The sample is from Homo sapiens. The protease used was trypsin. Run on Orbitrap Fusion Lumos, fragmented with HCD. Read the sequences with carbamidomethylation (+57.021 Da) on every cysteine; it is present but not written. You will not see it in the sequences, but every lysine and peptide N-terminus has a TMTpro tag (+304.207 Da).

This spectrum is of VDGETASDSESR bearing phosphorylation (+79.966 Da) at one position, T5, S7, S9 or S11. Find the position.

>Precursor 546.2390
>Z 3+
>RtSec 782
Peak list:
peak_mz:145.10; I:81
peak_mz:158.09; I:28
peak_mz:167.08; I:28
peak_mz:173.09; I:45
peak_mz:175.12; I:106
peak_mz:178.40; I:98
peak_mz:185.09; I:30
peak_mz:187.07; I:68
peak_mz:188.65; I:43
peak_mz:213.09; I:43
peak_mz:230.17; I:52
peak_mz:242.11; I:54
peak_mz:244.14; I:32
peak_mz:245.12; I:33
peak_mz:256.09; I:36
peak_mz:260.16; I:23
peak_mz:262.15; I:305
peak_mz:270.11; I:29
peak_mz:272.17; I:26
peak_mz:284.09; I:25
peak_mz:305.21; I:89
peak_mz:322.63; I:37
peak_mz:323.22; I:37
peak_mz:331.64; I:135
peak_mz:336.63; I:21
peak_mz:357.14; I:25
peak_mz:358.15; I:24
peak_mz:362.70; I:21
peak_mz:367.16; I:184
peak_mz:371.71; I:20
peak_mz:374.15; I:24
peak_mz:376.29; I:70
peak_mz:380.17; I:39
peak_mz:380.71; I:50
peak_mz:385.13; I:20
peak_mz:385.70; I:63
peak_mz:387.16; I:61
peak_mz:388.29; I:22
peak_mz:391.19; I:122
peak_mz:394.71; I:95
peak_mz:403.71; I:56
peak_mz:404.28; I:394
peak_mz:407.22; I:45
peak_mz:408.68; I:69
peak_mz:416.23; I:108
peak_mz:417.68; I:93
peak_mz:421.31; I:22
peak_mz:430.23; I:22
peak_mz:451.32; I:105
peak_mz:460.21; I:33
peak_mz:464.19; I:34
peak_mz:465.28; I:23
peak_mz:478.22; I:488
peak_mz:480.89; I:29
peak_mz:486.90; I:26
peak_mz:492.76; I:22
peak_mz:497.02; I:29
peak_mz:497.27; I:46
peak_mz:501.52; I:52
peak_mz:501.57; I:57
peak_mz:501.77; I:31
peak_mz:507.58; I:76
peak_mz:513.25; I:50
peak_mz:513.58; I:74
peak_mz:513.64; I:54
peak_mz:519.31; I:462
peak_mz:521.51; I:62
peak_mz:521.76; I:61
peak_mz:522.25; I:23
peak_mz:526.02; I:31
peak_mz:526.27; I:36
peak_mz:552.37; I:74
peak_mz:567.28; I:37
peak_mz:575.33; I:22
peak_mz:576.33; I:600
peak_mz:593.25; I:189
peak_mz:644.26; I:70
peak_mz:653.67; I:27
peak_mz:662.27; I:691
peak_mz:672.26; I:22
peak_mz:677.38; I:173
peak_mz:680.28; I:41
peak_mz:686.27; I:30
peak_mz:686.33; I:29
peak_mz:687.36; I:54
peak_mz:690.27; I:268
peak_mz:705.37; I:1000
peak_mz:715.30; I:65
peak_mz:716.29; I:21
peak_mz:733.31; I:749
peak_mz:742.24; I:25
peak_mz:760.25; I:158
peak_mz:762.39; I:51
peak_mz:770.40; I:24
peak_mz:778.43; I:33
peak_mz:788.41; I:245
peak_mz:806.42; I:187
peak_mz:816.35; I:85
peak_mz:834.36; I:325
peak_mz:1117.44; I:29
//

The modification must be on S7, not on T5, to fit y6 at 760.25 and b5 at 806.42. y4 at 478.22 and y5 at 593.25 can be matched with the modification on S7, but not with it on S9. Localization to S7 is in line with y2 at 262.15, y4 at 478.22 and y5 at 593.25; localization to S11 is not. S7 carries the modification: VDGETAS(ph)DSESR.

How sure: confident, 99%
Ion assignments: internal-TA-CO (145.10), y1-NH3 (158.09), internal-TA (173.09), y1 (175.12), internal-GE (187.07), y2-H2O (244.14), y2-NH3 (245.12), y2 (262.15), cleaved tag (305.21), y6-H3PO4^2 (331.64), y7-H3PO4^2 (367.16), a1 (376.29), y3 (391.19), b1 (404.28), y8-H3PO4^2 (417.68), y4-H2O (460.21), y4 (478.22), p-H3PO4^3 (513.58), b2 (519.31), b3 (576.33), y5 (593.25), y6-H3PO4 (662.27), a4 (677.38), b4-H2O (687.36), b4 (705.37), y7-H3PO4 (733.31), y6-H2O (742.24), y6 (760.25), a5 (778.43), b5-H2O (788.41), b5 (806.42), y8-H3PO4 (834.36)